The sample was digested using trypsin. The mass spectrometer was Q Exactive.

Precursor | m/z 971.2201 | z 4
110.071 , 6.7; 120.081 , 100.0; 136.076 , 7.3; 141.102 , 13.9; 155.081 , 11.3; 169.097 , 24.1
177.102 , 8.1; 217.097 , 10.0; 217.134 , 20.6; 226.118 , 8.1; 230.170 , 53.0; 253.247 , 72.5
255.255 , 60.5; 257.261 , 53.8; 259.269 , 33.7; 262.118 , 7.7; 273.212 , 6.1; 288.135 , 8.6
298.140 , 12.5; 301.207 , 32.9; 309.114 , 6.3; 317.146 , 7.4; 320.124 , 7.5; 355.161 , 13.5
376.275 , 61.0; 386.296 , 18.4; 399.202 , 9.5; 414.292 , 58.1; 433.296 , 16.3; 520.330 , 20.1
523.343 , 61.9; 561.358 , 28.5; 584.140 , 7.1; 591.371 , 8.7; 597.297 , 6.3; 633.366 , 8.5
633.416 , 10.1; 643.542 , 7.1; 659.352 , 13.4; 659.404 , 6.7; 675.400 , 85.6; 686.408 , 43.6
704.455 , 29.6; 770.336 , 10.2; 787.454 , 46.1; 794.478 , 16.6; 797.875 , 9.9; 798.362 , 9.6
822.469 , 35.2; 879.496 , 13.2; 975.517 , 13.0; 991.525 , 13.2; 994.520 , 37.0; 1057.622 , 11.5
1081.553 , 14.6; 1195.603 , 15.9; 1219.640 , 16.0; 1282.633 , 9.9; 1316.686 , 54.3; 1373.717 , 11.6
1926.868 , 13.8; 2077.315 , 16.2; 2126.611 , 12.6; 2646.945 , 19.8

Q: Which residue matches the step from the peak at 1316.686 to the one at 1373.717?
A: gap=57.031; residue=glycine (G); residue mass=57.021

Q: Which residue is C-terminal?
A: Residue: lysine (K).

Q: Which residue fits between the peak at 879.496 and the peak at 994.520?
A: The gap amounts to 115.024; the matching residue is aspartate (D) at residue mass 115.027.

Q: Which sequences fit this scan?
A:
1. (+229.16)-AIFNFGDSNSDTGGFFSAFPAEGPPFGMTYFK(+229.16), very high, 99%

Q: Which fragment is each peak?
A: 376.275 [y1+]; 523.343 [y2+]; 686.408 [y3+]; 787.454 [y4+]; 975.517 [y6+]; 1219.640 [y8+]; 1316.686 [y9+]; 1373.717 [y10+]; 301.207 [b1+]; 414.292 [b2+]; 561.358 [b3+]; 675.400 [b4+]; 822.469 [b5+]; 879.496 [b6+]; 994.520 [b7+]; 1081.553 [b8+]; 1195.603 [b9+]; 1282.633 [b10+]; 273.212 [a1+]; 386.296 [a2+]; 794.478 [a5+]; 141.102 [PA-CO internal]; 155.081 [GP internal]; 169.097 [PA internal]; 262.118 [FN internal]; 298.140 [PAE internal]; 320.124 [FGD internal]; 355.161 [PAEG internal]; 399.202 [GPPF internal]; 120.081 [immonium F]; 136.076 [immonium Y]; 230.170 [whole tag]

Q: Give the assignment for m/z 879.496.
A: Ion: b6+. m/z: 879.496. Corresponds to the first 6 residues (AIFNFG), charge 1+.

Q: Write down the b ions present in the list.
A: b1, b2, b3, b4, b5, b6, b7, b8, b9 and b10.